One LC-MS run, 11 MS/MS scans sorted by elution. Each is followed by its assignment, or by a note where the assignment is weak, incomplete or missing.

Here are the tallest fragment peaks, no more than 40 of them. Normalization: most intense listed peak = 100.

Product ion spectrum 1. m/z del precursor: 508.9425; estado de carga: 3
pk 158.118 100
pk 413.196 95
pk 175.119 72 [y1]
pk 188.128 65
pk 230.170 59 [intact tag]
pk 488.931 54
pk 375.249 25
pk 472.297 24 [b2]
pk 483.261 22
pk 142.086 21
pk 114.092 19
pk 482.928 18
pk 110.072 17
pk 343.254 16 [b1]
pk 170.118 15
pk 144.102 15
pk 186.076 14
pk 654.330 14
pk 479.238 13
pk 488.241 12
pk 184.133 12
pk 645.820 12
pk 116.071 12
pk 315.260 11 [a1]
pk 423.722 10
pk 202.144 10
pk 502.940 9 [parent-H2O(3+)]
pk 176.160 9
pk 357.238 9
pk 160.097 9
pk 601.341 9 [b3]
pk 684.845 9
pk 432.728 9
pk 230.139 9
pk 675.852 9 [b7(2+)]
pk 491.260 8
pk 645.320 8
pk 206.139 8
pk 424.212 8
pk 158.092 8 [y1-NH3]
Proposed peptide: (tmt)-LEEQK(tmt)PER, carrying a calcium ion in place of two protons (+37.947 Da) at an undetermined site, highly likely, 90%
Protein: Translationally-controlled tumor protein (Tpt1, P63028); Protein positions: 103-110; Species: Mus musculus

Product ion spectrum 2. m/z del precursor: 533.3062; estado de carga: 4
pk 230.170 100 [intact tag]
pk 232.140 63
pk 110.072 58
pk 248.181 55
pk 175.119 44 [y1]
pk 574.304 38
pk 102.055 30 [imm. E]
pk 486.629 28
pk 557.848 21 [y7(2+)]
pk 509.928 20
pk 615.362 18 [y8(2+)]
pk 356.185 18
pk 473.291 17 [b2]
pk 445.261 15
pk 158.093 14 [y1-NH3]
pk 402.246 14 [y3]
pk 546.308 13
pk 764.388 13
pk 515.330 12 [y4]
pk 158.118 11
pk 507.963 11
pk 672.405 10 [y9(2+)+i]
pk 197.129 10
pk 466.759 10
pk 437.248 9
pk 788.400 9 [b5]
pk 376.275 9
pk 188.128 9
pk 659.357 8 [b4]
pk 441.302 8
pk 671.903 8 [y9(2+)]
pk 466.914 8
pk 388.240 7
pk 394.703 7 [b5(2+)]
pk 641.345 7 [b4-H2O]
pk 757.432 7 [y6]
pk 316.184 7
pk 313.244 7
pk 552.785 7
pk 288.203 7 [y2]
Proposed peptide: K(tmt)DGEEIDK(tmt)NQINIR, about even, 55%; or (tmt)-KDGEEIDK(tmt)NQINIR, about even, 40%
Too few site-determining ions to place the modification firmly.
Protein: Myosin-binding protein C, slow-type (Mybpc1, A0A571BEN1); Protein positions: 844-857; Species: Mus musculus

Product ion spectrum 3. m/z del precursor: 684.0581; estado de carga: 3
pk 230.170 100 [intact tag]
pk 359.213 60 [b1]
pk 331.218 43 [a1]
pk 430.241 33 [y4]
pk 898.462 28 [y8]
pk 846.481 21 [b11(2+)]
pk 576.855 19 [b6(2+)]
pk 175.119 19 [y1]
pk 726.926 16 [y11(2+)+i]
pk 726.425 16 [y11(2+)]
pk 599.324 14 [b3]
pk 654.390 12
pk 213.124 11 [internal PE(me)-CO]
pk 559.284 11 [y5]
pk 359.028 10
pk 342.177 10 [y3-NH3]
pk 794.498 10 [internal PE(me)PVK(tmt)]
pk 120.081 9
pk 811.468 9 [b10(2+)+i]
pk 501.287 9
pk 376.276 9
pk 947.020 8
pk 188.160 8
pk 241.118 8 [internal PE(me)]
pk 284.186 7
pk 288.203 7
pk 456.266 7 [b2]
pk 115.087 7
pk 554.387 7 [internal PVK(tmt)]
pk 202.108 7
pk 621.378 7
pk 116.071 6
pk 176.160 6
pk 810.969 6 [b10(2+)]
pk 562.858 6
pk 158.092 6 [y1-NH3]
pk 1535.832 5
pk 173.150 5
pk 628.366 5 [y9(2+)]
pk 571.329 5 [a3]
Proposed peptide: (tmt)-EPE(me)PVK(tmt)PLEEAPSR, highly likely, 90%
Protein: Protein phosphatase 1 regulatory subunit 3A (Ppp1r3a, Q99MR9); Protein positions: 238-251; Species: Mus musculus

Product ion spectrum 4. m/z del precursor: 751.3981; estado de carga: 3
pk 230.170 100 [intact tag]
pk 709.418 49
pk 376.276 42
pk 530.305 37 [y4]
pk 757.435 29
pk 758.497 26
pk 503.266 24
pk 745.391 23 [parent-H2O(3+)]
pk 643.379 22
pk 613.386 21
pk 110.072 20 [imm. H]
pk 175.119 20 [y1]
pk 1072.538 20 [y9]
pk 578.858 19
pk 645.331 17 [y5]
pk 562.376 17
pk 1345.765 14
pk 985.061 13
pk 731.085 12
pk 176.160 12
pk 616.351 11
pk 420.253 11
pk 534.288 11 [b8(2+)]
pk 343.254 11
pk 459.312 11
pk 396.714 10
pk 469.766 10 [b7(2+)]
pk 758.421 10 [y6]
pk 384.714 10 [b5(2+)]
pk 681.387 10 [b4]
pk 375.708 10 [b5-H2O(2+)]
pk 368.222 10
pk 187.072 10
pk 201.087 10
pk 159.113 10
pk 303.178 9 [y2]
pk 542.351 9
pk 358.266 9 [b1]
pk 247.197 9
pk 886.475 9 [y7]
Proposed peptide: (tmt)-KHADSVAELGEQIDNLQR, highly likely, 90%; or K(tmt)HADSVAELGEQIDNLQR, less likely, 5%
Too few site-determining ions to place the modification firmly.

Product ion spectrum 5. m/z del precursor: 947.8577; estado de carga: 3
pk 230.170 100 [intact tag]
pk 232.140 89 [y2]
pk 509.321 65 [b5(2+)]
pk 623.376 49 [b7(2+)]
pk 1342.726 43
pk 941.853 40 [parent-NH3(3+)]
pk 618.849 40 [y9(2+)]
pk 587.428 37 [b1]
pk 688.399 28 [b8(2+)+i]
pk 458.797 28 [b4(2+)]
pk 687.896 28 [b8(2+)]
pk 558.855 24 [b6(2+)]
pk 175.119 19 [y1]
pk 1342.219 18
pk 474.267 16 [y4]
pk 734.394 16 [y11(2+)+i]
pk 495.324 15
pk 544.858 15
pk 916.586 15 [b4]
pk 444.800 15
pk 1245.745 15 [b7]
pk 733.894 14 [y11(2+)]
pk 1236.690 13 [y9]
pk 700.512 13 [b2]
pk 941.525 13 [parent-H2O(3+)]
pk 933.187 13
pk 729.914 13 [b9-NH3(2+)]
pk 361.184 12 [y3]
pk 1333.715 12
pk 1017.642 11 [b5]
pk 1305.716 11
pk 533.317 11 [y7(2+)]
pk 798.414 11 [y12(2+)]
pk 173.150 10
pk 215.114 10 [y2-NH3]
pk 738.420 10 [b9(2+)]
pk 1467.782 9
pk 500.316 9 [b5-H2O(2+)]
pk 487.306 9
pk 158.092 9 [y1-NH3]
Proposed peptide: (tmt)-K(tmt)LSETVEETEGNSFK(tmt)LEGR at M+1, almost certain, 99%
Protein: Titin (Ttn, A2ASS6); Protein positions: 9142-9160; Species: Mus musculus

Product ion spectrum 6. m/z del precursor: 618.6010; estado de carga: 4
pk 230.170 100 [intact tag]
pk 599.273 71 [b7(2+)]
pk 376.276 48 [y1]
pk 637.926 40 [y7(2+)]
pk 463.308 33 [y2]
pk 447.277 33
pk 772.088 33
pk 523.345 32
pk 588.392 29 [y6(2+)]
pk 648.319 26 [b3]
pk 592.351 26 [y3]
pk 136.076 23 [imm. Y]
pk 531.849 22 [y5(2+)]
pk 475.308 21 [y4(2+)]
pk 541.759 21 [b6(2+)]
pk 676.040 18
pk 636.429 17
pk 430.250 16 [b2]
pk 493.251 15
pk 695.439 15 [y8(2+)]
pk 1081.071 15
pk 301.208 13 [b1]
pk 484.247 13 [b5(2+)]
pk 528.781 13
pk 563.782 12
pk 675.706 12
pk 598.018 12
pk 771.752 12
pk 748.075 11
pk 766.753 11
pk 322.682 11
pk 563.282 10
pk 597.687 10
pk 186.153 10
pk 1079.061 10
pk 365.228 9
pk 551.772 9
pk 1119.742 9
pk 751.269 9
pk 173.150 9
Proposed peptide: (tmt)-AEW(diox)YRDDVLLK(tmt)ESK(tmt), highly likely, 90%
Protein: Myomesin 2 (Myom2, Q14BI5); Protein positions: 314-327; Species: Mus musculus

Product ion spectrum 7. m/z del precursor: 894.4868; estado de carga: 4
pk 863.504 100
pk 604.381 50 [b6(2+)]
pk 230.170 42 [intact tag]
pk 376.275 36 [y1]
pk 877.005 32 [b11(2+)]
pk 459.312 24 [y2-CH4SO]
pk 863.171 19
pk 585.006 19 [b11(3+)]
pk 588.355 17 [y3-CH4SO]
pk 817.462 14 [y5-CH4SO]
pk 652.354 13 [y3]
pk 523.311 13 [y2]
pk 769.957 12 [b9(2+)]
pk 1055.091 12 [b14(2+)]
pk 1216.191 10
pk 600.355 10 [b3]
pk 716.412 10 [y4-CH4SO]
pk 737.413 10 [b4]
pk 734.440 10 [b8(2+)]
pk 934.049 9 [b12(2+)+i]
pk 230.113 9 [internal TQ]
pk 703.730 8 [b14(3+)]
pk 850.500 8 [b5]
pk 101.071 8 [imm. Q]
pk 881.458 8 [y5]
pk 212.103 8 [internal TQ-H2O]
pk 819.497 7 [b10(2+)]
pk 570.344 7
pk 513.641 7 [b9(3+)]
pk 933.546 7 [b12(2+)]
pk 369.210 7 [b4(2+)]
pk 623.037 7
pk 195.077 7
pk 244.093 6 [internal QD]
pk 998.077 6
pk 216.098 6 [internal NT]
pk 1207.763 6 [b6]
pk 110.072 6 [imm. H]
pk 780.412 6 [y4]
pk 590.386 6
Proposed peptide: (tmt)-LQEHLK(tmt)PYAVDLQDQINTQTQEM(ox)K(tmt) at M+1, almost certain, 98%
Protein: Apolipoprotein A-IV (Apoa4, P06728); Protein positions: 131-154; Species: Mus musculus

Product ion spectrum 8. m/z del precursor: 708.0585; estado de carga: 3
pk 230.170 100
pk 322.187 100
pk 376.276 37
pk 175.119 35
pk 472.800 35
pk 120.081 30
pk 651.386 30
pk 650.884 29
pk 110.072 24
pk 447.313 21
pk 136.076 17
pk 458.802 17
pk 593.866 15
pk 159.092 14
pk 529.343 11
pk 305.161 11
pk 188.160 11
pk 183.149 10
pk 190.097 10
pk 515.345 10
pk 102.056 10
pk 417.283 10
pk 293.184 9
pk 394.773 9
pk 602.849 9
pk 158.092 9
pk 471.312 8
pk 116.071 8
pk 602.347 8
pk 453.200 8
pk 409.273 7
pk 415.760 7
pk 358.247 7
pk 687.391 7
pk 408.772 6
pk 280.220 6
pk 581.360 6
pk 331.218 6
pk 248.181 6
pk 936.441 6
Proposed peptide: unknown

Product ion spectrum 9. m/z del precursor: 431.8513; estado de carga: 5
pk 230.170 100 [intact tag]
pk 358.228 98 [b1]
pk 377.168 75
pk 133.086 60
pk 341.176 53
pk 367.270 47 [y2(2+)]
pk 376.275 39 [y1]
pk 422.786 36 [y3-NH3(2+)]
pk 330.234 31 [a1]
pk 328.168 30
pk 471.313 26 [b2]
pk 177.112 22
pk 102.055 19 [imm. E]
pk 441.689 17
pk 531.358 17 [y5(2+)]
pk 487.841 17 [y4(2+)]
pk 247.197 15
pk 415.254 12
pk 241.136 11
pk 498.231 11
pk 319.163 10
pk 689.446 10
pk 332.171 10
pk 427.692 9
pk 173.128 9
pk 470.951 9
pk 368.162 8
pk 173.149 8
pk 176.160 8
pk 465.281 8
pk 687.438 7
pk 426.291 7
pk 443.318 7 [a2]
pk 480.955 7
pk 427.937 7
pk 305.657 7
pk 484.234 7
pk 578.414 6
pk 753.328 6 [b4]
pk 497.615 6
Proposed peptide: (tmt)-QLEDELVSLQK(tmt)K(tmt) and a calcium ion in place of two protons (+37.947 Da), position not fixed by the fragments, highly likely, 90%
Protein: Tropomyosin alpha-1 chain (Tpm1, P58771); Protein positions: 38-49; Species: Mus musculus

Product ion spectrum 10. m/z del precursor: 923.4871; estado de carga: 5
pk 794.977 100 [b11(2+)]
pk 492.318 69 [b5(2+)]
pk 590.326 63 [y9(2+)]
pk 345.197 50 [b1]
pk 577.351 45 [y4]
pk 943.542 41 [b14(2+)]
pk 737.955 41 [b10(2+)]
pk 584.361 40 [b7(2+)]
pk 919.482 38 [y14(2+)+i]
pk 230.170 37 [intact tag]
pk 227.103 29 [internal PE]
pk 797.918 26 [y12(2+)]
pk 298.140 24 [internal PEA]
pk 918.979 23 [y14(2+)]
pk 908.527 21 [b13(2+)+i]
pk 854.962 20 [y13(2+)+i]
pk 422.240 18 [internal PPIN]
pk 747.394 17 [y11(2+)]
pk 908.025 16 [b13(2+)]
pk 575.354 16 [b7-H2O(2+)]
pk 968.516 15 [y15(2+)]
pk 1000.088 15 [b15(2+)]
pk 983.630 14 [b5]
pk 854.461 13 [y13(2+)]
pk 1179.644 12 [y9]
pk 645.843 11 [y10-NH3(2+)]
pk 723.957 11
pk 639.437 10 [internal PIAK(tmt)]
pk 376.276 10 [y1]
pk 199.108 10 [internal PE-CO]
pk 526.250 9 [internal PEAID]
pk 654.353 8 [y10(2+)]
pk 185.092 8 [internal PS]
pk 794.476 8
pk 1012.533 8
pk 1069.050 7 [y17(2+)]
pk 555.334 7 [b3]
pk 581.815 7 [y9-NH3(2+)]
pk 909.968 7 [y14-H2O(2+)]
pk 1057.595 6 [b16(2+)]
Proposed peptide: (tmt)-DPIAK(tmt)PSPPINPEAIDTTC(cam)NSVELTWQPPRHDGGSK(tmt) at M+1, highly likely, 90%; or (tmt)-DPIAK(tmt)PSPPINPEAIDTTC(cam)N(deam)SVELTWQPPRHDGGSK(tmt), less likely, 5%
Deamidation and a 13C precursor both add about 1 Da.
Protein: Titin (Ttn, A2ASS6); Protein positions: 18897-18932; Species: Mus musculus

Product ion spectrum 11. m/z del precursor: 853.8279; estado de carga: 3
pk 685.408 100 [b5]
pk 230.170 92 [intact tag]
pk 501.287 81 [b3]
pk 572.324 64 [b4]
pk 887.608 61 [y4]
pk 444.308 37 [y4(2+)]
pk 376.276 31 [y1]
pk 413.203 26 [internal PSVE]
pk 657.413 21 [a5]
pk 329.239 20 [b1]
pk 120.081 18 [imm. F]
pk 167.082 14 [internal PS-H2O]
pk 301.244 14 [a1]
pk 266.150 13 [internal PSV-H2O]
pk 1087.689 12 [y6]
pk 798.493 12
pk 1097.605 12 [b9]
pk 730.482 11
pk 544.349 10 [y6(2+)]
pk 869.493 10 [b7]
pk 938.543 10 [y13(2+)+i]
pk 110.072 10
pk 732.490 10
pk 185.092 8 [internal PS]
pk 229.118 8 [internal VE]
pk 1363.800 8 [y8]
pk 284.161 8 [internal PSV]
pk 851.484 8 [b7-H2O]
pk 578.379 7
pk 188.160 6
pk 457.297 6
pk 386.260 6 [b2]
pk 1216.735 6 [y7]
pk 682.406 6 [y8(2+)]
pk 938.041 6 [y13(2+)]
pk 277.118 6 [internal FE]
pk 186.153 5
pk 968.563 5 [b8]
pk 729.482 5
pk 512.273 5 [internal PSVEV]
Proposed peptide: (tmt)-VGDAIPSVEVFEGE(me)PGK(tmt)K(tmt), highly likely, 90%
Protein: Peroxiredoxin-5, mitochondrial (Prdx5, P99029); Protein positions: 54-71; Species: Mus musculus

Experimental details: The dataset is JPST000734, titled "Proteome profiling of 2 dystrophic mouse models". The specimen is from Mus musculus. Experimental condition: strain: C57BL/6 background; material: tibialis anterior muscle; health: mixed: healthy and Duchenne muscular dystrophy models; multiplexed genotypes: wild type, mdx, mdx52 (3 mice each); fraction: IEF fraction 66. The digesting enzyme was trypsin. Instrument: Q Exactive, HCD.